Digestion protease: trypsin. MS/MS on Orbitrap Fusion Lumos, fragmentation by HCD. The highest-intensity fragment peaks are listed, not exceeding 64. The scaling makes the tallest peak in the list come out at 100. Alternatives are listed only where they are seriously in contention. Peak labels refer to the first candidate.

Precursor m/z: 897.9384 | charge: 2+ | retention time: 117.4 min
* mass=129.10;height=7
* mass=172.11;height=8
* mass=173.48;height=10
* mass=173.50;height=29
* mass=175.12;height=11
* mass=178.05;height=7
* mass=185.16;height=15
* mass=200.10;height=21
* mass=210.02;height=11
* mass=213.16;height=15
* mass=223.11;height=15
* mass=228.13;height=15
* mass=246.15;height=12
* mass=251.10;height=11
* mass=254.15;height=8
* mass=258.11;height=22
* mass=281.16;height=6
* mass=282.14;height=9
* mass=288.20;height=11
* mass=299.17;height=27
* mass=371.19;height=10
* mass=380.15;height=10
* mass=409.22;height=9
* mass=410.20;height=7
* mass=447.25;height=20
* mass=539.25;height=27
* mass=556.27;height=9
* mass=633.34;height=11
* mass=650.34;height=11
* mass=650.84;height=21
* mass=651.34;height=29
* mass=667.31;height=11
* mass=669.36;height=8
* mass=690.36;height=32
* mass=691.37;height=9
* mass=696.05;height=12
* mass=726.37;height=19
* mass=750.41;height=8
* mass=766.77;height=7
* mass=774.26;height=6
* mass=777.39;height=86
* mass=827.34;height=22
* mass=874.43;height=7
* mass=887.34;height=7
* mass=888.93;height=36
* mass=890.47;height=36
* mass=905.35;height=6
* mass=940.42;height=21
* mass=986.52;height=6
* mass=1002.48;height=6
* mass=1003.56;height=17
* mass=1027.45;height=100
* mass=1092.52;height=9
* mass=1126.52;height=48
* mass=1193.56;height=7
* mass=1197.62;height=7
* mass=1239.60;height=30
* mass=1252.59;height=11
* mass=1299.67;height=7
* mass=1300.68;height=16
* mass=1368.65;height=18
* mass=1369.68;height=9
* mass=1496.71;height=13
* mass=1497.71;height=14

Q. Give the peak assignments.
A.
a2: 172.11
y1: 175.12
LV-CO internal: 185.16
b2: 200.10
LV internal: 213.16
VQ internal: 228.13
y2: 246.15
QE internal: 258.11
b3-H2O: 281.16
b3-NH3: 282.14
b3: 299.17
QEL internal: 371.19
b4-H2O: 409.22
b4-NH3: 410.20
b5-NH3: 539.25
b5: 556.27
b6-H2O: 651.34
y5: 667.31
b6: 669.36
b7-H2O: 750.41
y6: 827.34
parent-H2O++: 888.93
y7: 940.42
y8: 1027.45
y9: 1126.52
y10: 1239.60
y11: 1368.65
y12: 1496.71
y12 iso1: 1497.71

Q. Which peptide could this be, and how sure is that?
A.
1) QAVQELVSLC(+57.02)YEEAR, confident